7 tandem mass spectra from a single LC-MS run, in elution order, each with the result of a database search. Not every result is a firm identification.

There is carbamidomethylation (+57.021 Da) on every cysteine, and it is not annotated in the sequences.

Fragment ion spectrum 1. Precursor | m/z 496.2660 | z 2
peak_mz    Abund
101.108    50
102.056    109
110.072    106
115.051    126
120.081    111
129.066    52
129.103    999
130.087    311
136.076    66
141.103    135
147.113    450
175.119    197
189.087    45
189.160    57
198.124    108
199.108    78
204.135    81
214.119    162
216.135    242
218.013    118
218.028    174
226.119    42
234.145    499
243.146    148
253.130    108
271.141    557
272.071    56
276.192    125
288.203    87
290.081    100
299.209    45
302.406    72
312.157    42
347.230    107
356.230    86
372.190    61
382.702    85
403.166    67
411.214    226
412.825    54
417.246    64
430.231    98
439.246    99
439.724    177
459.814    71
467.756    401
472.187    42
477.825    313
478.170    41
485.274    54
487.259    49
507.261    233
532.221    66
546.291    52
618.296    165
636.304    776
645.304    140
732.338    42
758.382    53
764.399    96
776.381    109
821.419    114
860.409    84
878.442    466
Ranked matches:
1. IK(gg)ECLSK (prob. 95%)
Molecular formula: C41H74N12O14S | Bonds covered: 6 of 6 | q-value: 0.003 | Precursor neutral mass: 990.517 Da
Fragment ions: [(101.108, "imm. K"), (102.056, "imm. E"), (129.103, "y1-H2O"), (130.087, "y1-NH3"), (147.113, "y1"), (216.135, "y2-H2O"), (234.145, "y2"), (347.230, "y3"), (356.230, "b2"), (403.166, "internal ECL"), (439.724, "y6++"), (485.274, "b3"), (487.259, "prec-H2O++"), (507.261, "y4"), (532.221, "internal K(gg)EC"), (618.296, "y5-H2O"), (636.304, "y5"), (645.304, "b4"), (758.382, "b5"), (878.442, "y6")]

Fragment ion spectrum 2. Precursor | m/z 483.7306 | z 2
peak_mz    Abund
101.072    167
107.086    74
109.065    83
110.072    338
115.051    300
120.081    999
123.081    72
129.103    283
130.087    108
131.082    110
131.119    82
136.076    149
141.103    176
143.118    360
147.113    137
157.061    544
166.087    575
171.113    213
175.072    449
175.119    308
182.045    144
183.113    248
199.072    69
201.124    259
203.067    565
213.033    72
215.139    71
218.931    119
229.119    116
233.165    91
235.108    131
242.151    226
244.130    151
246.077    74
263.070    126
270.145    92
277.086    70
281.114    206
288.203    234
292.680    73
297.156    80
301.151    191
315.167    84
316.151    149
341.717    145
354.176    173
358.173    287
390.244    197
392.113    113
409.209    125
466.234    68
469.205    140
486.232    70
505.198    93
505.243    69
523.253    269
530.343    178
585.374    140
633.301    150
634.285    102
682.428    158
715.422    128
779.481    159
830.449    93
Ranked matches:
1. SDLQK(gg)DF (prob. 65%)
Precursor neutral mass: 965.447 Da
Fragment ions: [(101.072, "imm. Q"), (120.081, "imm. F"), (166.087, "y1"), (175.072, "a2"), (203.067, "b2"), (281.114, "y2"), (316.151, "b3"), (486.232, "internal QK(gg)D"), (505.243, "y3-H2O"), (523.253, "y3"), (633.301, "y4-H2O"), (634.285, "y4-NH3")]

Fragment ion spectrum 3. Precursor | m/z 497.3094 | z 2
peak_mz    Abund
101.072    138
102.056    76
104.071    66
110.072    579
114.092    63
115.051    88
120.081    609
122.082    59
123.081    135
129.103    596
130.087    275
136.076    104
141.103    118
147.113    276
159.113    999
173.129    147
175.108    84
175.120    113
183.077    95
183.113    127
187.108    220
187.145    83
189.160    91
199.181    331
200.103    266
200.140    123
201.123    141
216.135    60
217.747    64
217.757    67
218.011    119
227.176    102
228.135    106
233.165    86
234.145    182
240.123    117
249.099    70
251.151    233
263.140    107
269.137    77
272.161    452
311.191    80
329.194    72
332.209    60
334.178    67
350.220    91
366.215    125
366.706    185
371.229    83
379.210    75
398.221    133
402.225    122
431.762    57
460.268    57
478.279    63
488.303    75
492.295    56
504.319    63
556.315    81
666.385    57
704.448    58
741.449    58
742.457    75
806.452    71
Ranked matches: unassigned
Precursor neutral mass: 992.604 Da

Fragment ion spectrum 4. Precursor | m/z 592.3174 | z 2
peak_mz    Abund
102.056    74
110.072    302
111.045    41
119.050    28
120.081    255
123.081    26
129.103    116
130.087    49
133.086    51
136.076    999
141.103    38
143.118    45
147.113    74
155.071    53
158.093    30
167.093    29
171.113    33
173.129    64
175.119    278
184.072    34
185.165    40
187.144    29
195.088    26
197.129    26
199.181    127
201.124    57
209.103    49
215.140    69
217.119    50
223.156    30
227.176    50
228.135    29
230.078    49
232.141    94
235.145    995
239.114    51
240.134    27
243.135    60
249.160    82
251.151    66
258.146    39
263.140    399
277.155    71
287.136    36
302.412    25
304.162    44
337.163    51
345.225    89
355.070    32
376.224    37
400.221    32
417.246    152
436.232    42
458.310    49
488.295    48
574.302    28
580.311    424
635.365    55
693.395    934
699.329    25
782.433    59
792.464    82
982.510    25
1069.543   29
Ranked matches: unknown
Precursor neutral mass: 1182.620 Da

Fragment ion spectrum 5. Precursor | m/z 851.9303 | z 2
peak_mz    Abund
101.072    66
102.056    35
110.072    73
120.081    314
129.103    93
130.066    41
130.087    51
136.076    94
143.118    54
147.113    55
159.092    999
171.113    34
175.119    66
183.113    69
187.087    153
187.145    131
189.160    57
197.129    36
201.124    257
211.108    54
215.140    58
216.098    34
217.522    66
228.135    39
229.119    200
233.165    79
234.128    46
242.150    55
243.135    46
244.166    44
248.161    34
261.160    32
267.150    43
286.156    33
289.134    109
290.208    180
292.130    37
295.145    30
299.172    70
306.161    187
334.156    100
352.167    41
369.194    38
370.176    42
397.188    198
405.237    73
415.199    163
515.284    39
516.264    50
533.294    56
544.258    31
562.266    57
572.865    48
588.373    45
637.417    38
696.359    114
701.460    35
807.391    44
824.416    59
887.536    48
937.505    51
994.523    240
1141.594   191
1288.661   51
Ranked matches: no reliable match
Precursor neutral mass: 1701.846 Da

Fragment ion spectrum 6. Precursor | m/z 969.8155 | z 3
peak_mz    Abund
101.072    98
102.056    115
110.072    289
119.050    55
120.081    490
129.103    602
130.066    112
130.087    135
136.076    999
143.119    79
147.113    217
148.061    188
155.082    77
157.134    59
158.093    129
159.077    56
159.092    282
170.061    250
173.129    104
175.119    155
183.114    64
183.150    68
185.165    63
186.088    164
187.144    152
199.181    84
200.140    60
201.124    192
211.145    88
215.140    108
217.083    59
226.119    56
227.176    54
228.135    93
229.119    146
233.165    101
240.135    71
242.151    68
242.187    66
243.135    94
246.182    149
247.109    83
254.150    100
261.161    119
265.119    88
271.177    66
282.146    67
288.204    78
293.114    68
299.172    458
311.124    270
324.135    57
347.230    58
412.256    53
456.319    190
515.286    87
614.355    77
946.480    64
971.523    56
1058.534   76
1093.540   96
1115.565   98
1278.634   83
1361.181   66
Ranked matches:
1. ASIKDVLDSEGYLLFYHKQFLEYE (prob. 90%)
Molecular formula: C137H199N29O41 | Bonds covered: 9 of 23 | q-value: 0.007 | Precursor neutral mass: 2906.425 Da
Fragment ions: [(101.072, "imm. Q"), (102.056, "imm. E"), (110.072, "imm. H"), (120.081, "imm. F"), (136.076, "imm. Y"), (148.061, "y1"), (159.077, "b2"), (254.150, "b3-H2O"), (293.114, "y2-H2O"), (299.172, "b6-NH3++"), (311.124, "y2"), (515.286, "b5"), (614.355, "b6"), (1058.534, "b10"), (1093.540, "y8"), (1115.565, "b11"), (1278.634, "b12")]

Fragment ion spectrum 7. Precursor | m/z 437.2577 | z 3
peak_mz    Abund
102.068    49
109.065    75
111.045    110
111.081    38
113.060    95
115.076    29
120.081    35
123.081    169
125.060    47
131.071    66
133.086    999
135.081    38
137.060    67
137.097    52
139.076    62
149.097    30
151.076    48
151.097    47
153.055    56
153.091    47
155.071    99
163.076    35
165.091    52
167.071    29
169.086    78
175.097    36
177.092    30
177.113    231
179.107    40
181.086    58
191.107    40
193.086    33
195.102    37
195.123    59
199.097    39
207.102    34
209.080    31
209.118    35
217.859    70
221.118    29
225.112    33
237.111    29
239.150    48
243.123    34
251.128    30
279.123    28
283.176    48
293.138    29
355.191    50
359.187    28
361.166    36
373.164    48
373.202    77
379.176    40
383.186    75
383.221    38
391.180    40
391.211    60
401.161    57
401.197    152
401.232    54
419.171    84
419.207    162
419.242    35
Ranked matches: none found
Precursor neutral mass: 1308.751 Da

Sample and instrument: This sample is of Homo sapiens origin. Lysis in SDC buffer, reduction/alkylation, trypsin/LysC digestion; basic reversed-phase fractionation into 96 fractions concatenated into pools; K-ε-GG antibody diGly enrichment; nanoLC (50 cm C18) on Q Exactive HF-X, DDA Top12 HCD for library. Sample conditions: strain: U2OS; material: cells; treatment: MG132 (proteasome inhibitor); dose: 10 µM; time: 4 h; medium: DMEM with 10% fetal bovine serum; extract: diGly (K-ε-GG) antibody enrichment; fraction: pool P2. The peptides result from digestion with trypsin. The experiment used HCD for fragmentation.